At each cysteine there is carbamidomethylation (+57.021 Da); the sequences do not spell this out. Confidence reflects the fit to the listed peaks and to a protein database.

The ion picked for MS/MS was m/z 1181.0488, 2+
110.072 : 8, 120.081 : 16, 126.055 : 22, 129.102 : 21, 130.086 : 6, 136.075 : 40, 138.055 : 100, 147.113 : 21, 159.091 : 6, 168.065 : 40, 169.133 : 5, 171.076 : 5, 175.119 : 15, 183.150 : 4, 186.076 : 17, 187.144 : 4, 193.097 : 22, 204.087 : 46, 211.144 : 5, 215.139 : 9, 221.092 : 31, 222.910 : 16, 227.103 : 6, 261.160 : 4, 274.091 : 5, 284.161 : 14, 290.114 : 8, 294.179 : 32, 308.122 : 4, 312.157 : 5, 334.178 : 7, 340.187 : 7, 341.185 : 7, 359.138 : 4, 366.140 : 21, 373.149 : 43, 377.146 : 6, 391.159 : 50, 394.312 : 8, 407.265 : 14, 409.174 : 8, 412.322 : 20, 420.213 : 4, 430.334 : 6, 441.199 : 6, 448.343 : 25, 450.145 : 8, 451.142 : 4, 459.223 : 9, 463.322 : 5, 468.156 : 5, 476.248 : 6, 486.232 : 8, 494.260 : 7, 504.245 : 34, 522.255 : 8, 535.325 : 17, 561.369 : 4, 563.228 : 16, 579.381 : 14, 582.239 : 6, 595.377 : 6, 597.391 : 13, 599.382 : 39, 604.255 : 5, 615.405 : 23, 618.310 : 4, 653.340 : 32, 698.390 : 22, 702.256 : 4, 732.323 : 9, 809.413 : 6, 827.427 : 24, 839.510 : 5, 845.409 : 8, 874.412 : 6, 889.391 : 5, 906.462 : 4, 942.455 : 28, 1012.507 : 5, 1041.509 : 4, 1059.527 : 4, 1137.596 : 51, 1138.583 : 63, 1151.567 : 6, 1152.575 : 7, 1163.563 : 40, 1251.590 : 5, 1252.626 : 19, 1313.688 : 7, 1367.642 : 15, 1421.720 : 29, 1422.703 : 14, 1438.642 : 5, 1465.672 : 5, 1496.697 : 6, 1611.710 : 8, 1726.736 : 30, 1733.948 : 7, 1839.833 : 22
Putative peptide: GYSTIIDDEDNPVDEYQIFK
Confidence: 99%
Other possibilities: n/a
Modifications: none
Formula: C105H153N23O39
Mass error: +5.7 ppm
Explained intensity: 40%
Backbone bonds with an ion: 18 of 19
Protein: Importin-7 (IPO7, O95373)
Stretches of unproven order: G1-Y2
What each peak is:
ion	m/z
immonium F	120.08
y1-H2O	129.10
y1-NH3	130.09
immonium Y	136.08
y1	147.11
a2	193.10
b2	221.09
b3-H2O	290.11
y2	294.18
b3	308.12
internal PVD	312.16
b4-H2O	391.16
y3	407.27
b4	409.17
internal PVDE	441.20
a5	494.26
b5-H2O	504.25
b5	522.26
y4	535.33
y10-NH3++	618.31
y5	698.39
internal PVDEYQ	732.32
y6-H2O	809.41
y6	827.43
y7	942.46
y8	1041.51
y9	1138.58
y10	1252.63
y11	1367.64
y12	1496.70
y13	1611.71
y14	1726.74
y15	1839.83

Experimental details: Sample species: Homo sapiens. Recorded for this sample: material: liver tissue; method: LC-MS/MS, Q Exactive HF. Ion dissociation was performed by HCD.